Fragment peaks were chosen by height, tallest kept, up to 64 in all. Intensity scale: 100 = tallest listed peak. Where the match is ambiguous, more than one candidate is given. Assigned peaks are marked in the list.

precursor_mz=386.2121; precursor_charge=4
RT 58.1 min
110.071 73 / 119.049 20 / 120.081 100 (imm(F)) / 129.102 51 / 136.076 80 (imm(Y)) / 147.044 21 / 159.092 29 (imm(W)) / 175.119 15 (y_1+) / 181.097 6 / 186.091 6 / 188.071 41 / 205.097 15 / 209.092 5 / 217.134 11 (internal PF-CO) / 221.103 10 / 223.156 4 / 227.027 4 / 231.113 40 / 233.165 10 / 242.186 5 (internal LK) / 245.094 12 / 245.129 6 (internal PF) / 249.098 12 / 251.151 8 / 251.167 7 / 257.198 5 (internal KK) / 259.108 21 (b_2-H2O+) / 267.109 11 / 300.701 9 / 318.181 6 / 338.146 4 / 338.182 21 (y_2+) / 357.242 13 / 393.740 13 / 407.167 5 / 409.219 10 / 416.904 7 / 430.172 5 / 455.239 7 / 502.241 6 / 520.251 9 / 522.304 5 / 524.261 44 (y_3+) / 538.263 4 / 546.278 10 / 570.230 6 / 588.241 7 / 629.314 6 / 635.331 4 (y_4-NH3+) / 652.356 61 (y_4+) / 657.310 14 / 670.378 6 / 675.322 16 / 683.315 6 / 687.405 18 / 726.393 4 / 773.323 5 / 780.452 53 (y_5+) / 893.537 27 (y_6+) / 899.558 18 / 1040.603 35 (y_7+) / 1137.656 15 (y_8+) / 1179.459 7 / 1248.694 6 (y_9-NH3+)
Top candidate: EFQPFLKKWYR, probability 99%
Modifications: none
Elemental formula: C77H108N18O16
Precursor mass error: +0.1 ppm
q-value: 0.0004
Source protein: Interferon-induced helicase C domain-containing protein 1 (IFIH1, Q9BYX4)
Protein positions: 376-386
Protein's organism: Homo sapiens
Further peaks fit a co-eluting peptide: YEHASIHLW (3+, m/z 385.86): y_1+ 205.097, y_2+ 318.181, b_3+ 430.172, y_3+ 455.239, b_5+ 588.241, y_6+ 726.393

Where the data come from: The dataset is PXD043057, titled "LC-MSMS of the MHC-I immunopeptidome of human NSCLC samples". The sample is from Homo sapiens. Sample details: material: lung tumor tissue; clinical group: non-small cell lung carcinoma; extract: MHC class I immunoprecipitation (W6/32), eluted peptides. The peptides were analyzed without enzymatic digestion. The instrument used was orbitrap.